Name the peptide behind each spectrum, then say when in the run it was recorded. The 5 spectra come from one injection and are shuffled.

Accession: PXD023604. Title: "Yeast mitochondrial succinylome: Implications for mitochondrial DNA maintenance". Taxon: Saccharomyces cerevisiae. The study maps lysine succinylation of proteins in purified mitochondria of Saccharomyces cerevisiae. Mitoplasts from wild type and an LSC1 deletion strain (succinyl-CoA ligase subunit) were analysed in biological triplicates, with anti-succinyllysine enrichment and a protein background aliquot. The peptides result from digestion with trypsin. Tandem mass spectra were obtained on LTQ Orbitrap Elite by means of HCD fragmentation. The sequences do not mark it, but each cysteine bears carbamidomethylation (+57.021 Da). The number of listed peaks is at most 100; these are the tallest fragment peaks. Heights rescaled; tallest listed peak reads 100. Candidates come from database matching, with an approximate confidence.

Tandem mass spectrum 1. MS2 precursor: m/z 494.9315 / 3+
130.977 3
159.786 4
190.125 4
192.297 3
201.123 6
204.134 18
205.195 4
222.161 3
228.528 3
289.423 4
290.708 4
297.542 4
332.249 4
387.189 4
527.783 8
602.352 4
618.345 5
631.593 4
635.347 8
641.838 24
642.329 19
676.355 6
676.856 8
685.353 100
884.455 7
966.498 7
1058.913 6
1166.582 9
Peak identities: 204.134 [y2], 618.345 [y6], 884.455 [y8], 527.783 [y10(2+)], 641.838 [y11(2+)], 685.353 [y12(2+)], 201.123 [b2], 966.498 [b8], 387.189 [y4-NH3], 676.355 [y12-H2O(2+)], 676.856 [y12-H2O(2+) isotope]
Ranked matches:
1. ISK(+100.02)AVHETIAEGK (confidence 99%)
Recorded at 65.0 min

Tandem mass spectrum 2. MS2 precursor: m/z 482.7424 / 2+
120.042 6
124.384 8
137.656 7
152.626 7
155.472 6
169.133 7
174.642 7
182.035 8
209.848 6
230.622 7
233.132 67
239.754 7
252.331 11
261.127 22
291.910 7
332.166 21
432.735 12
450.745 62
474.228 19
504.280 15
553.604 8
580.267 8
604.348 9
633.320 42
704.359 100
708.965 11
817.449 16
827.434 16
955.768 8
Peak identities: 504.280 [y3], 633.320 [y4], 704.359 [y5], 817.449 [y6], 261.127 [b2], 332.166 [b3], 233.132 [a2], 450.745 [prec-CH4SO(2+)], 474.228 [prec-NH3(2+)]
Ranked matches:
1. M(+15.99)LAEK(+100.02)TR (confidence 99%)
Recorded at 42.6 min

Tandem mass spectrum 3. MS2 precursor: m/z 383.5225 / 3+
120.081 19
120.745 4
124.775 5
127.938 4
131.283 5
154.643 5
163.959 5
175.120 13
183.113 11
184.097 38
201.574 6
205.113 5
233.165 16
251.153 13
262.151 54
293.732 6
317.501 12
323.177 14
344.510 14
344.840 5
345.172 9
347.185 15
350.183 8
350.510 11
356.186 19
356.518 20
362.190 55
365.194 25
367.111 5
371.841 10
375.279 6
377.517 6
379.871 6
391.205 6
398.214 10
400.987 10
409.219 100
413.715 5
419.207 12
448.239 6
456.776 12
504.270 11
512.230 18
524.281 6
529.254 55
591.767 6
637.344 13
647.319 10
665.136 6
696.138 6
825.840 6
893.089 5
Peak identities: 175.120 [y1], 262.151 [y2], 409.219 [y3], 205.113 [y3(2+)], 251.153 [b2], 365.194 [b3], 512.230 [b4], 391.205 [y3-H2O], 347.185 [b3-H2O], 362.190 [prec-CH4SO(3+)], 377.517 [prec-H2O(3+)], 120.081 [Imm-F]
Ranked matches:
1. HINM(+15.99)K(+100.02)FSR (confidence 99%)
Recorded at 51.5 min

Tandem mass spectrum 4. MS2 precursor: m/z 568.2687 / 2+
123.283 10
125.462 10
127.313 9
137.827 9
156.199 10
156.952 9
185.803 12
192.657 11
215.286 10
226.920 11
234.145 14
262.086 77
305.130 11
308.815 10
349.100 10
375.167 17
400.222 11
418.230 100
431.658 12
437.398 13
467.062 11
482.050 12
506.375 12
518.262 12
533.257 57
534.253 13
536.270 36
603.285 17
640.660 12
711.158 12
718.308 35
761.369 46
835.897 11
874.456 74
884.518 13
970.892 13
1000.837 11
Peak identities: 234.145 [y2], 418.230 [y4], 533.257 [y5], 761.369 [y6], 874.456 [y7], 262.086 [b2], 375.167 [b3], 603.285 [b4], 718.308 [b5], 400.222 [y4-H2O], 536.270 [prec-CH4SO(2+)]
Ranked matches:
1. NM(+15.99)LK(+100.02)DPSSK (confidence 99%)
Recorded at 46.2 min

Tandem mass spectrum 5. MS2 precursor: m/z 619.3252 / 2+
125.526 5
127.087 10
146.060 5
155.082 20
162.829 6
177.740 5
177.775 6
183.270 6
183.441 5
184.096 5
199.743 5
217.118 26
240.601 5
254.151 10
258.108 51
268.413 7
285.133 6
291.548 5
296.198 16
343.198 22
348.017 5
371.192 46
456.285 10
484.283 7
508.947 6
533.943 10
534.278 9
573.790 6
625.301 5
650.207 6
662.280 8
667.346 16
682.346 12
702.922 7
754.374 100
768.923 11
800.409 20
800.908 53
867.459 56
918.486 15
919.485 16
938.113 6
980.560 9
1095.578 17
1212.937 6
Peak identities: 667.346 [y4], 754.374 [y5], 867.459 [y6], 980.560 [y7], 1095.578 [y8], 258.108 [b3], 371.192 [b4], 484.283 [b5], 343.198 [a4], 456.285 [a5]
Ranked matches:
1. AADLISTK(+100.02)YR (confidence 99%)
Recorded at 93.1 min